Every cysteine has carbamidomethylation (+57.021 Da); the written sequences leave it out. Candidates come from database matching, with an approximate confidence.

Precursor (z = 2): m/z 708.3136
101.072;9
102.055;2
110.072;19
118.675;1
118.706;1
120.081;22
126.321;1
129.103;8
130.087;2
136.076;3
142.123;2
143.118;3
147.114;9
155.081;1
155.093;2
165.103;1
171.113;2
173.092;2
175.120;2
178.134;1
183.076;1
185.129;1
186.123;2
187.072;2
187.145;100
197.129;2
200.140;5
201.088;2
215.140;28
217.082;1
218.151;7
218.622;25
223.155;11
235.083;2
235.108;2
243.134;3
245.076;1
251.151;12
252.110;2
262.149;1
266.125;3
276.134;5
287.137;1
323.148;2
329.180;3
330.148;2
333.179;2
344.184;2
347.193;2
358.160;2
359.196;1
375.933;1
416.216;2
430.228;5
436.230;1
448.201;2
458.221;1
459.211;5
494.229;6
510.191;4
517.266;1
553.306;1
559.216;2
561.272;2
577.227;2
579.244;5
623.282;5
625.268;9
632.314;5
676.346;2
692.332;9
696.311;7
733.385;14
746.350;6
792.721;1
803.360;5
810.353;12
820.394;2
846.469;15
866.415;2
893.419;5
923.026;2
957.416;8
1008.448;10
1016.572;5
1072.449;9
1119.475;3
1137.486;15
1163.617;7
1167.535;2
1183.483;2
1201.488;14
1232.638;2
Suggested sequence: TLEDFNAMM[Oxidation]EAK (prob. 0.95)
Elemental formula: C59H94N14O22S2
Monoisotopic mass: 1414.6109 Da
Intensity explained: 59%
Protein match: Trehalase (Treh, Q9W2M2)
Location: 91-102
Organism: Drosophila melanogaster
Stretches of unproven order: T1-L2
Explained peaks:
m/z 147.114: y(1)
m/z 218.151: y(2)
m/z 347.193: y(3)
m/z 494.229: y(4)
m/z 625.268: y(5)
m/z 696.311: y(6)
m/z 810.353: y(7)
m/z 957.416: y(8)
m/z 1072.449: y(9)
m/z 1201.488: y(10)
m/z 215.140: b(2)
m/z 344.184: b(3)
m/z 459.211: b(4)
m/z 129.103: y(1)-H2O
m/z 130.087: y(1)-NH3
m/z 200.140: y(2)-H2O
m/z 329.180: y(3)-H2O
m/z 430.228: y(4)-CH4SO
m/z 561.272: y(5)-CH4SO
m/z 632.314: y(6)-CH4SO
m/z 746.350: y(7)-CH4SO
m/z 893.419: y(8)-CH4SO
m/z 1008.448: y(9)-CH4SO
m/z 1137.486: y(10)-CH4SO
m/z 1183.483: y(10)-H2O
m/z 197.129: b(2)-H2O
m/z 187.145: a(2)
m/z 173.092: EA-CO internal
m/z 183.076: EA-H2O internal
m/z 201.088: EA internal
m/z 217.082: ED-CO internal
m/z 243.134: LE internal
m/z 245.076: ED internal
m/z 358.160: LED internal
m/z 102.055: imm(E)
m/z 120.081: imm(F)

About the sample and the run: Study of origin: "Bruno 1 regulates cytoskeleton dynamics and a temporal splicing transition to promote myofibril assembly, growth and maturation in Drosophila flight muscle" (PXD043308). Sample source (organism): Drosophila melanogaster. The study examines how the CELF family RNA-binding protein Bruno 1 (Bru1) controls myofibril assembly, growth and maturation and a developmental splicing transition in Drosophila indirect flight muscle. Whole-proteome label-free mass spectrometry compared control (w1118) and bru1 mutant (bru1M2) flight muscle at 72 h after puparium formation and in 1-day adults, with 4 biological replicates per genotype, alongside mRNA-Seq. Peptides were produced with trypsin as the protease. The instrument was Q Exactive HF, and the fragmentation method was HCD.